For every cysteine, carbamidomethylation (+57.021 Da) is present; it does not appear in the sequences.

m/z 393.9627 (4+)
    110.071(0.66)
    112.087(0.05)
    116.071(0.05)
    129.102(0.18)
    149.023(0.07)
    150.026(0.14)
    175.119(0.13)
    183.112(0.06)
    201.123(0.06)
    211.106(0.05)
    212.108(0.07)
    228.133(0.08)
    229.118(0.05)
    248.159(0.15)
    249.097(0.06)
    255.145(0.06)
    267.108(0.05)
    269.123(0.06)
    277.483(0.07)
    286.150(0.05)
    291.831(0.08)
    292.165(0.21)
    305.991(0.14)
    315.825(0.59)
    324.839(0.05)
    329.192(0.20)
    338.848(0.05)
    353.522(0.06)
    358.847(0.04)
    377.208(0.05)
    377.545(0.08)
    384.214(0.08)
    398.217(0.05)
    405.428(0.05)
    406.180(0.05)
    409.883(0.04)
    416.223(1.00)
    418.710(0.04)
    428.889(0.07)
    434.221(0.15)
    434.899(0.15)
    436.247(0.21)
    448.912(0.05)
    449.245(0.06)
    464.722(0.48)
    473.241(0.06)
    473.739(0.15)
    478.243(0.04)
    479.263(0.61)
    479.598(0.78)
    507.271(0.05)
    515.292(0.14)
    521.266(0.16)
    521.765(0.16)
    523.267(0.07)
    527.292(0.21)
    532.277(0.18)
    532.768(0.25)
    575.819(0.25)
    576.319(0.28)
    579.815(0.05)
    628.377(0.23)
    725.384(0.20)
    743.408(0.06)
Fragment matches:
- y1 +R, 175.119
- y3 +GP, 329.192
- y4 +S, 416.223
- y5 +V, 515.292
- y6 +I, 628.377
- y7 +D, 743.408
- y10^2+ +PGR, 527.292
- y11^2+ +P, 575.819
- y11^3+, 384.214
- y12^3+ +R, 436.247
- y13^3+ +E, 479.263
- b2 +HE, 267.108
- b3^2+ +R, 212.108
- b7^3+, 277.483
- b8^3+ +D, 315.825
- b9^3+ +I, 353.522
- y2-NH3, 255.145
- y4-H2O, 398.217
- b2-H2O, 249.097
- b3-NH3, 406.180
- b8-NH3^2+, 464.722
- b9-NH3^2+, 521.266
- internal-DI-CO, 201.123
- internal-DI, 229.118
- internal-ER, 286.150
- imm. H, 110.071
- imm. R-NH3, 112.087
- y13^3+ M+1, 479.598
- b9-NH3^2+ M+1, 521.765
- y11^2+ M+1, 576.319
Candidate sequences:
#1 HERPPGRDIVSGPR	0.99
Mods: none
Chemical formula: C66H109N25O20
Monoisotopic mass: 1571.8281 Da
Explained intensity: 68%
Protein match: Apoptosis-stimulating of p53 protein 2 (TP53BP2, Q13625)
Species: Homo sapiens
Measured neutral mass: 1571.822 Da
Order taken from the database: P5-R7, G12-P13

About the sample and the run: Organism(s): Homo sapiens. Protease used: trypsin. Method used for fragmentation: HCD.